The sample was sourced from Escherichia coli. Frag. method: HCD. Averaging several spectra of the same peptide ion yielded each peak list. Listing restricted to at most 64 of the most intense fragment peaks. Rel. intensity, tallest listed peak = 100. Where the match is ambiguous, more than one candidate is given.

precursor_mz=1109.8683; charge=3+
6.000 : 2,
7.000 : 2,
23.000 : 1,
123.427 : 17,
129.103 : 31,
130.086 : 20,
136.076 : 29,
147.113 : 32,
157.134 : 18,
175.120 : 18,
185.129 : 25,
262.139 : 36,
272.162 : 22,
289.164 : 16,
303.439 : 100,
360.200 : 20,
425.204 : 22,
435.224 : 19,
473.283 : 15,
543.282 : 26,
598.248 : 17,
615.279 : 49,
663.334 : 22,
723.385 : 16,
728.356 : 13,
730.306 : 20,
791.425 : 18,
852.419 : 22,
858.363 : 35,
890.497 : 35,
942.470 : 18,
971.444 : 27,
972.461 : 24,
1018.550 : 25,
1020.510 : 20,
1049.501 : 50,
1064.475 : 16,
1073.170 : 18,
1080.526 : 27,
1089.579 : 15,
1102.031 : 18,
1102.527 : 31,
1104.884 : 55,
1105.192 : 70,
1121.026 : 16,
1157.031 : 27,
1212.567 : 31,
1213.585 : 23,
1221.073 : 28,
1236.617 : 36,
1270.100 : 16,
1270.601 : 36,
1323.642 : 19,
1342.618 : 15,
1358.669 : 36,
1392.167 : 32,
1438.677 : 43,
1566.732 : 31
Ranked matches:
  LASYLDKVQALEEAN(+0.98)N(+0.98)DLENKIQDWYDK, low, 55%
  LASYLDKVQALEEANN(+0.98)DLEN(+0.98)KIQDWYDK, very low, 15%
  LASYLDKVQALEEAN(+0.98)NDLEN(+0.98)KIQDWYDK, very low, 15%
Positional isomers that this scan does not fully resolve.
Matched peaks for the first candidate:
6.000 : 2 unassigned,
7.000 : 2 unassigned,
23.000 : 1 unassigned,
123.427 : 17 unassigned,
129.103 : 31 y1-H2O+,
130.086 : 20 y1-NH3+,
136.076 : 29 Imm-Y,
147.113 : 32 y1+,
157.134 : 18 a2+,
175.120 : 18 unassigned,
185.129 : 25 b2+,
262.139 : 36 y2+,
272.162 : 22 b3+,
289.164 : 16 unassigned,
303.439 : 100 unassigned,
360.200 : 20 unassigned,
425.204 : 22 y3+,
435.224 : 19 b4+,
473.283 : 15 unassigned,
543.282 : 26 unassigned,
598.248 : 17 unassigned,
615.279 : 49 unassigned,
663.334 : 22 b6+,
723.385 : 16 unassigned,
728.356 : 13 unassigned,
730.306 : 20 unassigned,
791.425 : 18 b7+,
852.419 : 22 unassigned,
858.363 : 35 unassigned,
890.497 : 35 b8+,
942.470 : 18 unassigned,
971.444 : 27 unassigned,
972.461 : 24 unassigned,
1018.550 : 25 b9+,
1020.510 : 20 unassigned,
1049.501 : 50 unassigned,
1064.475 : 16 unassigned,
1073.170 : 18 unassigned,
1080.526 : 27 unassigned,
1089.579 : 15 b10+,
1102.031 : 18 unassigned,
1102.527 : 31 unassigned,
1104.884 : 55 unassigned,
1105.192 : 70 unassigned,
1121.026 : 16 unassigned,
1157.031 : 27 unassigned,
1212.567 : 31 unassigned,
1213.585 : 23 unassigned,
1221.073 : 28 unassigned,
1236.617 : 36 unassigned,
1270.100 : 16 unassigned,
1270.601 : 36 unassigned,
1323.642 : 19 unassigned,
1342.618 : 15 unassigned,
1358.669 : 36 unassigned,
1392.167 : 32 unassigned,
1438.677 : 43 y24-NH3++,
1566.732 : 31 y12+